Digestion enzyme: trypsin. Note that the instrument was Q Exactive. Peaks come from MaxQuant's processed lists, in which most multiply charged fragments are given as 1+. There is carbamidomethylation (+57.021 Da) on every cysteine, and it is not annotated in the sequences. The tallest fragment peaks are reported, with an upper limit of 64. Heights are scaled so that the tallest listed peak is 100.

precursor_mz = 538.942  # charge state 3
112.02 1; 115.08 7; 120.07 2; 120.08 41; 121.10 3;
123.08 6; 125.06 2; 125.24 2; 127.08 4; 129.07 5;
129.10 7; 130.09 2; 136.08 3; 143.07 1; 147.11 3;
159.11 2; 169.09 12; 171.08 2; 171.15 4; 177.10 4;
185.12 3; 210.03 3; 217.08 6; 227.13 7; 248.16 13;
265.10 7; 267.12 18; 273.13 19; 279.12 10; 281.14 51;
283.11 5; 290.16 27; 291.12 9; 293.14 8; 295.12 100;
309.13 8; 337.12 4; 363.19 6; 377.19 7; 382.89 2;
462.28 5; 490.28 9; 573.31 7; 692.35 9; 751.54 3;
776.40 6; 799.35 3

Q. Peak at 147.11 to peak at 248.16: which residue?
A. The gap comes to 101.05. The residue that fits is threonine (T), residue mass 101.05.

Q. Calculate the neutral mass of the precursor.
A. A neutral mass of 1613.804 Da follows from (m/z − 1.00728) × 3.

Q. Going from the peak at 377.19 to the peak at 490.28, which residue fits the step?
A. The observed gap, 113.09, agrees with the residue mass of leucine or isoleucine (L/I), 113.08.

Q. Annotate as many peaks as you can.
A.
147.11: y1
248.16: y2
363.19: y3
692.35: y6
377.19: b3
490.28: b4
776.40: b7
129.10: y1-H2O
130.09: y1-NH3
573.31: b5-H2O
462.28: a4
120.08: imm(F)
136.08: imm(Y)

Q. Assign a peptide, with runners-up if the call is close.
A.
  RGYLTQGFSEIDTK	firm, 99%